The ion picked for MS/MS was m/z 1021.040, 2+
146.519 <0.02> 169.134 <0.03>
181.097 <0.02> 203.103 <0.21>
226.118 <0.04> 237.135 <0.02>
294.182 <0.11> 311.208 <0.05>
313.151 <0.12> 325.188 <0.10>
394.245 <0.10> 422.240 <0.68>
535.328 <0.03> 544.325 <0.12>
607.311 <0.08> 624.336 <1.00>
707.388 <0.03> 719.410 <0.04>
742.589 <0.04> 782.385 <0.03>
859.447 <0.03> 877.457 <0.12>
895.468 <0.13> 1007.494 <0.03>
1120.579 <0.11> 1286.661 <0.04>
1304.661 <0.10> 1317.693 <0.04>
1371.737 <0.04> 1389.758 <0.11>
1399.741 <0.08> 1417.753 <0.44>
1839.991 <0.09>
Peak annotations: 203.103 (y2 +PS); 624.336 (y6); 544.325 (b5); 707.388 (b6 +Y); 895.468 (b8 +ST); 1120.579 (b10 +PQ); 1304.661 (b12 +PS); 1417.753 (b13 +L); 313.151 (y3-H2O); 607.311 (y6-NH3); 719.410 (y7-H2O); 877.457 (b8-H2O); 1286.661 (b12-H2O); 1399.741 (b13-H2O); 1389.758 (a13); 226.118 (int(PQ)); 237.135 (int(HV)); 294.182 (int(PPV)); 325.188 (int(PVQ)); 422.240 (int(PPVQ))
Ranking:
* LPPHVYSTPQPSLPPVQPS | 90%
Modified residues: none
Chemical formula: C95H145N23O27
Explained intensity: 87%
Bonds covered: 7 of 18
Protein match: Protein PRRC1 (Prrc1, Q3UPH1)
Taxon: Mus musculus
Precursor neutral mass: 2040.065 Da
Order taken from the database: L1-V5, S7-T8, P9-Q10, P11-S12, P14-Q17, P18-S19

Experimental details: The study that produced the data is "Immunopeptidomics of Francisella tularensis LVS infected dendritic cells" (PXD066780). Digestion: none; peptides measured without protease treatment. Note that the instrument was Q Exactive.